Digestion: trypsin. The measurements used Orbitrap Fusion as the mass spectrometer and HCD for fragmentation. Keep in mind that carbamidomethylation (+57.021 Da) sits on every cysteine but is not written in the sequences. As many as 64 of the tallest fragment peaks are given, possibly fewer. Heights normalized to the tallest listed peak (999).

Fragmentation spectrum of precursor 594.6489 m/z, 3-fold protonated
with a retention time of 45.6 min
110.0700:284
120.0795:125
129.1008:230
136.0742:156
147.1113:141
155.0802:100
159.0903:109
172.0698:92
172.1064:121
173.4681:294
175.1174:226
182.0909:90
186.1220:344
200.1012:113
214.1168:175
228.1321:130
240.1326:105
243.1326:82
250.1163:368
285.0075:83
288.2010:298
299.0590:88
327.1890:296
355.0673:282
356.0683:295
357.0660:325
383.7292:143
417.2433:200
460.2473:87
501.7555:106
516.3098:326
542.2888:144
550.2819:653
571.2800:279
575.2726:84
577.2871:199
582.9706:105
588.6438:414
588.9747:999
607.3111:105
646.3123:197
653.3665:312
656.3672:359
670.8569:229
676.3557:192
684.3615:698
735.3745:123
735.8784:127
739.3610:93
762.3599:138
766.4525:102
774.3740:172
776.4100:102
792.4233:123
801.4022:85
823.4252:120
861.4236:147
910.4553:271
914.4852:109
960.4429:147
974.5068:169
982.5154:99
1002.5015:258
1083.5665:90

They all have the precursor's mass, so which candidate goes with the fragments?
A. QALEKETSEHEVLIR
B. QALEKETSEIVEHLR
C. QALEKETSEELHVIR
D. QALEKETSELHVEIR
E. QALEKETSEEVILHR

The answer is D.

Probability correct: 99%
What each peak is: 110.0700 (imm H) | 172.1064 (a2) | 175.1174 (y1) | 182.0909 (b2-H2O) | 200.1012 (b2) | 288.2010 (y2) | 327.1890 (y5++) | 383.7292 (y6++) | 417.2433 (y3) | 516.3098 (y4) | 542.2888 (y9++) | 588.6438 (parent-H2O+++) | 588.9747 (parent-NH3+++) | 653.3665 (y5) | 670.8569 (y11++) | 735.3745 (y12++) | 735.8784 (y12++ 13C) | 739.3610 (b13-NH3++) | 766.4525 (y6) | 982.5154 (y8) | 1083.5665 (y9)